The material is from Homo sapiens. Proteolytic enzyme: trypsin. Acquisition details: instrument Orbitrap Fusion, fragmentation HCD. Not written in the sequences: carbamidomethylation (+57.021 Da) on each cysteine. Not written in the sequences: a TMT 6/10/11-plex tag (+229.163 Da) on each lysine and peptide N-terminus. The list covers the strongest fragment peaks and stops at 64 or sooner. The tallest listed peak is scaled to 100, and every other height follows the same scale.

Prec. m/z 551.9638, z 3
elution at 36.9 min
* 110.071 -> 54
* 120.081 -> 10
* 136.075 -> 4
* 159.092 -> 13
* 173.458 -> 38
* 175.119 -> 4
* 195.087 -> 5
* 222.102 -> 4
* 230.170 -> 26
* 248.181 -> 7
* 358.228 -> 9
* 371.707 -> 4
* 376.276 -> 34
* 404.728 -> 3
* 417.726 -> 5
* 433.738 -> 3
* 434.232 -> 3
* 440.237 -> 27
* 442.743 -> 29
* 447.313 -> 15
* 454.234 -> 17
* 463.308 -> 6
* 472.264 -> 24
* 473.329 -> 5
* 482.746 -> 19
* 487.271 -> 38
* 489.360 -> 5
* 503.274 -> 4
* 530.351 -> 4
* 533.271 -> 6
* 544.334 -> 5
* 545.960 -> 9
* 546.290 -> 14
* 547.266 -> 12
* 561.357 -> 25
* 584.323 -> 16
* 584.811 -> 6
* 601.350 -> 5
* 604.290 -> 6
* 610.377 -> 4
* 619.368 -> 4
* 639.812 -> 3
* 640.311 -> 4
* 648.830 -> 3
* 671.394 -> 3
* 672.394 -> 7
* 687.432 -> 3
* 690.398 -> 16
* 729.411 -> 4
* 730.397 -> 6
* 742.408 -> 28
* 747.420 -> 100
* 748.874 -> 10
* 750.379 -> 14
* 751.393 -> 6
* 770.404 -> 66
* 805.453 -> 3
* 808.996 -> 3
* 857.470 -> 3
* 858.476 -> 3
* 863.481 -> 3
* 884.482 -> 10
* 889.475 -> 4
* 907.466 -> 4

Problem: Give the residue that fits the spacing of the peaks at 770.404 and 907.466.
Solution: The interval measures 137.062 and matches histidine (H), residue mass 137.059.

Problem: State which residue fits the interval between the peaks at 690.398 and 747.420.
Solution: Difference 57.022, in line with glycine (G) (residue mass 57.021).

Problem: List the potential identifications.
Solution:
1. QEPWHGENAK	99%

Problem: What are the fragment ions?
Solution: imm H (110.07); imm W (159.09); int(HG) (195.09); whole tag (230.17); b1+ (358.23); y1+ (376.28); y6-H2O++ (433.74); y6-NH3++ (434.23); y6++ (442.74); y2+ (447.31); b5++ (454.23); b6++ (482.75); b2+ (487.27); y3-NH3+ (544.33); parent-H2O+++ (545.96); parent-NH3+++ (546.29); b7++ (547.27); y3+ (561.36); b3+ (584.32); b8++ (604.29); b9++ (639.81); y9-NH3++ (640.31); y9++ (648.83); y4-H2O+ (672.39); y4+ (690.40); y5-H2O+ (729.41); y5-NH3+ (730.40); a4+ (742.41); y5+ (747.42); b4+ (770.40); y6+ (884.48); b5+ (907.47)

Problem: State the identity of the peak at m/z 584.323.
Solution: You are looking at b3+ at m/z 584.323, which corresponds to the first 3 residues (QEP), charge 1+.

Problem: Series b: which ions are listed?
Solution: b1, b2, b3, b4, b5, b6, b7, b8 and b9.

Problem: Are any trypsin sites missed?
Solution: None present.

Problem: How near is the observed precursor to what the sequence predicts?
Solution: From the calculated m/z, 551.9632, an error of +1.2 ppm follows.